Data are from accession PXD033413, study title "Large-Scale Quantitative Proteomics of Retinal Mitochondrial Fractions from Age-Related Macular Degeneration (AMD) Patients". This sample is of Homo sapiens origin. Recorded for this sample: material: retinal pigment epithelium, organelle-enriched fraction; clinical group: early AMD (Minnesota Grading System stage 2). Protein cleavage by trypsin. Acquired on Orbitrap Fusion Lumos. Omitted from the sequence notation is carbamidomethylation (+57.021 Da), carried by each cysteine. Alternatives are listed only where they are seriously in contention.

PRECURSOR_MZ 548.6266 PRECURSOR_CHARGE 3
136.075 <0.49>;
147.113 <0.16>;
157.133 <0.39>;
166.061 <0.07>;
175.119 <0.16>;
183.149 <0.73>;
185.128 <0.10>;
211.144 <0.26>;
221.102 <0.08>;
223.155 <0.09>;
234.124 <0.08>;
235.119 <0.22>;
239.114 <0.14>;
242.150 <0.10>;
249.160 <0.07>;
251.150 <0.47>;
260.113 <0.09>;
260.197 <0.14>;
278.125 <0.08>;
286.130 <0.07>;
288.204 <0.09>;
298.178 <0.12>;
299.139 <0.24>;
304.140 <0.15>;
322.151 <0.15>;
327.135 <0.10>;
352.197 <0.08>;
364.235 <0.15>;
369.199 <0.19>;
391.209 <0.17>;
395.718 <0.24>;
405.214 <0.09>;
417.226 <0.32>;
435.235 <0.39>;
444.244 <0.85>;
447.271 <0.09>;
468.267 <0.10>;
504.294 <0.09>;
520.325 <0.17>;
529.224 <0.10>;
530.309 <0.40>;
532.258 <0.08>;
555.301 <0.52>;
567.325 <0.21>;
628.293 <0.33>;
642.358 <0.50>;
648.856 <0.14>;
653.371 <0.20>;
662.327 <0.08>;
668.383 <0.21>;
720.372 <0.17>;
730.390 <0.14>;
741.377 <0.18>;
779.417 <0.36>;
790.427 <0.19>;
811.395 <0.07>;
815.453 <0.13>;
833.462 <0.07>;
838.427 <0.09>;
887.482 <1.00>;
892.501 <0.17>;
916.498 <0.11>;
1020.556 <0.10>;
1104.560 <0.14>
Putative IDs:
#1 IGQQLGMTFISVGHR: highly likely
Elemental formula: C72H118N22O20S | Mass error: -2.1 ppm | Backbone bonds with an ion: 8 of 14 | Species: Homo sapiens | Observed mass: 1642.858 Da | Stretches of unproven order: I1-L5, G6-M7, G13-H14
Peak annotations: y1 = 175.12; y3 = 369.20; y4 = 468.27; y5 = 555.30; y6 = 668.38; y7 = 815.45; y8 = 916.50; y10 = 1104.56